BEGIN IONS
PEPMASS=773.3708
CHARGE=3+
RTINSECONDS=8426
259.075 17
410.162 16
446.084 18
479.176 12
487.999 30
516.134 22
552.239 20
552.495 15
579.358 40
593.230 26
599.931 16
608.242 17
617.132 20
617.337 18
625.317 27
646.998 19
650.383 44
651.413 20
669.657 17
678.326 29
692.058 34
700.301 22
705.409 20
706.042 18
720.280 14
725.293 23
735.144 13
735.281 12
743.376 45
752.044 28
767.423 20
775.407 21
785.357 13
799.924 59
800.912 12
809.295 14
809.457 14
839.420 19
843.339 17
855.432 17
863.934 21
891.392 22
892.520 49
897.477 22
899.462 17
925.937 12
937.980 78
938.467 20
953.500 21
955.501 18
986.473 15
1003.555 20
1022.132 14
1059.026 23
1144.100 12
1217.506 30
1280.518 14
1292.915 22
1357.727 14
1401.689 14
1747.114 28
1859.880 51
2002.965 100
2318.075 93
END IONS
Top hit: SDLEM(ox)QIESFTEELAYLRK (90%)
Mods: oxidation on M5 | Theoretical neutral mass: 2317.1148 Da | Mass error: -10.4 ppm | Backbone bonds with an ion: 5 of 18 | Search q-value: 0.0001 | From protein: Keratin, type I cytoskeletal 24 (KRT24, Q2M2I5) | Position in protein: 263-281 | Species: Homo sapiens | Observed mass: 2317.091 Da
Peak annotations:
579.358: y4
720.280: b6
743.376: y12^2
752.044: parent-CH4SO^3
799.924: y13^2
855.432: y14-NH3^2
892.520: y7
1003.555: y8-H2O
1280.518: b11-NH3
2002.965: y16

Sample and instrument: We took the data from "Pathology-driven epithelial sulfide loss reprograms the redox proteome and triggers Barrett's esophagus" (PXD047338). The sample analysed here came from Homo sapiens. The sample: material: esophageal biopsy. Digestion protease: trypsin. Measured on timsTOF Pro 2.